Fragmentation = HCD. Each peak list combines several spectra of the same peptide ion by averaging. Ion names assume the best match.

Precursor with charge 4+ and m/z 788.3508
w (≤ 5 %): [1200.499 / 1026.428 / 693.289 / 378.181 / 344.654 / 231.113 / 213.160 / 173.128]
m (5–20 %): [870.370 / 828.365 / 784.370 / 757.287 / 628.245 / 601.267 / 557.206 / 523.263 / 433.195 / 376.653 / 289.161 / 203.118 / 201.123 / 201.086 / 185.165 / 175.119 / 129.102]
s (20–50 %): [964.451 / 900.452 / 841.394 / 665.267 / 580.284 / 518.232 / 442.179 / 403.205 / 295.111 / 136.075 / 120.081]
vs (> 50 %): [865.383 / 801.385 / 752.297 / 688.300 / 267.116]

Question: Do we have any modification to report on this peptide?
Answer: Yes, it has oxidation on M1, oxidation on M10 and oxidation on M23.

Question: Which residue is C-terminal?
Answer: Arginine (R).

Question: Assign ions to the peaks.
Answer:
175.12: y(1)
289.16: y(2)
403.21: y(3)
518.23: y(4)
665.27: y(5)
752.30: y(6)
376.65: y(6)++
865.38: y(7)
433.20: y(7)++
964.45: y(8)
295.11: b(2)
442.18: b(3)
557.21: b(4)
628.25: b(5)
757.29: b(6)
870.37: b(7)
601.27: y(5)-CH4SO
688.30: y(6)-CH4SO
344.65: y(6)-CH4SO++
801.39: y(7)-CH4SO
900.45: y(8)-CH4SO
523.26: y(9)-H2O++
231.11: b(2)-CH4SO
378.18: b(3)-CH4SO
693.29: b(6)-CH4SO
267.12: a(2)
173.13: LS-CO internal
185.17: VL-CO internal
201.09: AE internal
201.12: LS internal
213.16: VL internal
120.08: Imm-F

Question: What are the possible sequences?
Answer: M[Oxidation]FFDAELSQM[Oxidation]QTHVSDTSVVLSM[Oxidation]DNNR
Assignment confidence: near certain

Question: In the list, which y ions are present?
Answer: y1, y2, y3, y4, y5, y6, y7 and y8.

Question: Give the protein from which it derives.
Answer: Keratin, type II cytoskeletal 5 (KRT5, P13647), residues 305 to 331.

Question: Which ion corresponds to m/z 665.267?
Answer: The identity of the m/z 665.267 peak is y(5): the last 5 residues (MDNNR), charge 1+.

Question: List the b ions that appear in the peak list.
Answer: b2, b3, b4, b5, b6 and b7.